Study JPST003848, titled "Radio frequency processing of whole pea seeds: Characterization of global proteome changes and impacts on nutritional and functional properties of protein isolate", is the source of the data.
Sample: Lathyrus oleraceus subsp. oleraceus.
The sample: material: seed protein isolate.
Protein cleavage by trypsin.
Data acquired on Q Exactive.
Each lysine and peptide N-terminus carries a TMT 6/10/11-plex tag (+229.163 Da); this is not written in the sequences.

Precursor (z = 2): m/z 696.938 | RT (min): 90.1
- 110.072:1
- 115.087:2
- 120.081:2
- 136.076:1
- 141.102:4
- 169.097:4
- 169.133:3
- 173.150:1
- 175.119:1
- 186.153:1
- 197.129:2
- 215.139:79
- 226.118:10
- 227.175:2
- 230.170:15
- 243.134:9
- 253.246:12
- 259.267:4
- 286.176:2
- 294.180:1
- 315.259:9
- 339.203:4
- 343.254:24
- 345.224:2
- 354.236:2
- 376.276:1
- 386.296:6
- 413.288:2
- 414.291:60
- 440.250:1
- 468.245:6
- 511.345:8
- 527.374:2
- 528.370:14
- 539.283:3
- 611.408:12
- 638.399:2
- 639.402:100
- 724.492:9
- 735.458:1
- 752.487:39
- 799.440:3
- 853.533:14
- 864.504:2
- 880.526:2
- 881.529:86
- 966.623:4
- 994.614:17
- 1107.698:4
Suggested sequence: LAPQLEILAPV [99%]
Elemental formula: C63[13C]4H114N13[15N]O17; Theoretical neutral mass: 1391.8591 Da; Cleavages seen: 9 of 10; Observed mass: 1391.861 Da; Order not shown by the fragments: P10-V11
Peak assignments:
- 110.072:1 = ?
- 115.087:2 = ?
- 120.081:2 = ?
- 136.076:1 = ?
- 141.102:4 = internal-AP-CO
- 169.097:4 = internal-AP
- 169.133:3 = ?
- 173.150:1 = ?
- 175.119:1 = ?
- 186.153:1 = ?
- 197.129:2 = y2-H2O
- 215.139:79 = y2
- 226.118:10 = internal-PQ
- 227.175:2 = internal-IL
- 230.170:15 = cleaved tag
- 243.134:9 = internal-LE
- 253.246:12 = ?
- 259.267:4 = ?
- 286.176:2 = y3
- 294.180:1 = ?
- 315.259:9 = a1
- 339.203:4 = internal-PQL
- 343.254:24 = b1
- 345.224:2 = ?
- 354.236:2 = ?
- 376.276:1 = ?
- 386.296:6 = a2
- 413.288:2 = ?
- 414.291:60 = b2
- 440.250:1 = ?
- 468.245:6 = internal-PQLE
- 511.345:8 = b3
- 527.374:2 = ?
- 528.370:14 = ?
- 539.283:3 = ?
- 611.408:12 = a4
- 638.399:2 = ?
- 639.402:100 = b4
- 724.492:9 = a5
- 735.458:1 = b5-NH3
- 752.487:39 = b5
- 799.440:3 = ?
- 853.533:14 = a6
- 864.504:2 = b6-NH3
- 880.526:2 = ?
- 881.529:86 = b6
- 966.623:4 = a7
- 994.614:17 = b7
- 1107.698:4 = b8